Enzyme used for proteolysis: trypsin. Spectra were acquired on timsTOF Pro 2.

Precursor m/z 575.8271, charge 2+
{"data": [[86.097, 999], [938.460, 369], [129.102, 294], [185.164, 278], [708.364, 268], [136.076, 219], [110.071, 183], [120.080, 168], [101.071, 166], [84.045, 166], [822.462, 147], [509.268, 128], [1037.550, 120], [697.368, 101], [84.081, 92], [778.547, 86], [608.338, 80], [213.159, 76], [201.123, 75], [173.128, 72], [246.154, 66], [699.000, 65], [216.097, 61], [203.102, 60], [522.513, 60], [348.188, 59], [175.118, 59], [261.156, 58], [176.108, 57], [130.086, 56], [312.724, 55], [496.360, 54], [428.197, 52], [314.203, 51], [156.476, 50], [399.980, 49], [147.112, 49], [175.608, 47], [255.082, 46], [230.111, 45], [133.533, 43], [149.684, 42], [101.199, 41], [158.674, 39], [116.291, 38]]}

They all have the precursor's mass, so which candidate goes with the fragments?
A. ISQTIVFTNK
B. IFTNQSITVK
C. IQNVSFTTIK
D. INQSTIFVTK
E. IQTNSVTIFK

The peptide is ISQTIVFTNK (A).

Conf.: 99%
Annotation: 147.112 (y1); 261.156 (y2); 509.268 (y4); 608.338 (y5); 822.462 (y7); 1037.550 (y9); 201.123 (b2); 129.102 (y1-H2O); 130.086 (y1-NH3); 173.128 (a2); 314.203 (int. TIV); 348.188 (int. VFT); 84.045 (immonium Q-NH3); 84.081 (immonium K-NH3); 86.097 (immonium L/I); 101.071 (immonium Q); 120.080 (immonium F)